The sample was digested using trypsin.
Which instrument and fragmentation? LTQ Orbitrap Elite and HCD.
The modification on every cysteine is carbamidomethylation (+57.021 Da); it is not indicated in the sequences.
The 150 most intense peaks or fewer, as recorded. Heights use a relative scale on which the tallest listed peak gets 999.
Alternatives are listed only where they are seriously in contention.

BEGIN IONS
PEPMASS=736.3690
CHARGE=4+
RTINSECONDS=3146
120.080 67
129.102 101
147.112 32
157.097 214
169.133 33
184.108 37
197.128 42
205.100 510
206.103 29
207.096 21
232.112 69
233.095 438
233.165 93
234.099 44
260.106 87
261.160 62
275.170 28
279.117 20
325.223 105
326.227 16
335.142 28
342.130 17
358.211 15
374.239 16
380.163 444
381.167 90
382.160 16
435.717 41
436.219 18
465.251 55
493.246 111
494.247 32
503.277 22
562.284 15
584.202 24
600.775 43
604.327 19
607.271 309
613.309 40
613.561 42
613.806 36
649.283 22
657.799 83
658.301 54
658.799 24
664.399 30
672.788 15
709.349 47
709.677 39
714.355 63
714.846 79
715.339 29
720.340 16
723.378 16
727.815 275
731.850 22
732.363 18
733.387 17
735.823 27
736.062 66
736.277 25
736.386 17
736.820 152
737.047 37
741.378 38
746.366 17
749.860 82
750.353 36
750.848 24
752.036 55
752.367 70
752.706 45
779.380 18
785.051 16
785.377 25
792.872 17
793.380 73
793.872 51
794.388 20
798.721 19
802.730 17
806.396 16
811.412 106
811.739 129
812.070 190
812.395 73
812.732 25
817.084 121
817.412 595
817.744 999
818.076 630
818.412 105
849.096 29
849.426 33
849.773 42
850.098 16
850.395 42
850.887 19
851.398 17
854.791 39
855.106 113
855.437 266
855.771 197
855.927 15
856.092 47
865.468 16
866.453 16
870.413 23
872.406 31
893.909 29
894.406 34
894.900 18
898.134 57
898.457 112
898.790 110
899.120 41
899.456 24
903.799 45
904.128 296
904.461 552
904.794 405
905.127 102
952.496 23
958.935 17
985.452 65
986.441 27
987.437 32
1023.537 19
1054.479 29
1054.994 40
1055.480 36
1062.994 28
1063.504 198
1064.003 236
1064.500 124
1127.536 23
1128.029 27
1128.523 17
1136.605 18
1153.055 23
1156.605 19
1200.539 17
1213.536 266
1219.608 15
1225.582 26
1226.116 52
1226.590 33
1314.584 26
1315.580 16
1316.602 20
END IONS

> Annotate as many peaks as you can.
ion	m/z
y1	147.112
y2	275.170
y3	374.239
y4	503.277
y5	604.327
y6	741.378
y7	870.413
y7^2+	435.717
y8	985.452
y10	1200.539
y10^2+	600.775
y11	1314.584
y11^2+	657.799
y13^2+	749.860
y14^2+	793.380
y15^2+	850.395
y16^2+	893.909
y19^2+	1063.504
y19^3+	709.349
y20^2+	1127.536
y20^3+	752.036
y21^3+	785.051
y22^3+	817.412
y23^3+	855.106
y24^3+	904.128
b2	233.095
b3	380.163
b4	493.246
y1-18	129.102
y6-18	723.378
y11-17^2+	649.283
y19-18^2+	1054.479
y19-17^2+	1054.994
b13-17^2+	714.355
a2	205.100
a4	465.251
p-18^4+	731.850
internal PV-28	169.133
internal PV	197.128
internal FL-28	233.165
internal FL	261.160
internal MF	279.117
internal PVK	325.223
internal FLP	358.211
internal PVKPLE	664.399
imm(F)	120.080
a2 13C	206.103
b2 13C	234.099
internal PVK 13C	326.227
b3 13C	381.167
y7^2+ 13C	436.219
b4 13C	494.247
y11^2+ 13C	658.301
y11^2+ 13C2	658.799
y20^3+ 13C	752.367
y20^3+ 13C2	752.706
y22^3+ 13C	817.744
y22^3+ 13C2	818.076
y22^3+ 13C3	818.412
y23^3+ 13C	855.437
y23^3+ 13C2	855.771
y16^2+ 13C	894.406
y16^2+ 13C2	894.900
y24^3+ 13C	904.461
y24^3+ 13C2	904.794
y24^3+ 13C3	905.127
y19^2+ 13C	1064.003
y19^2+ 13C2	1064.500
y20^2+ 13C	1128.029
y20^2+ 13C2	1128.523
y11 13C	1315.580

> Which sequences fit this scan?
TMFLPVKPLESNSALNSQN[Deamidated]EHTEVQK
Confidence: highly likely

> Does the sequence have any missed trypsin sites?
No missed sites.

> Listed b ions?
b2, b3 and b4.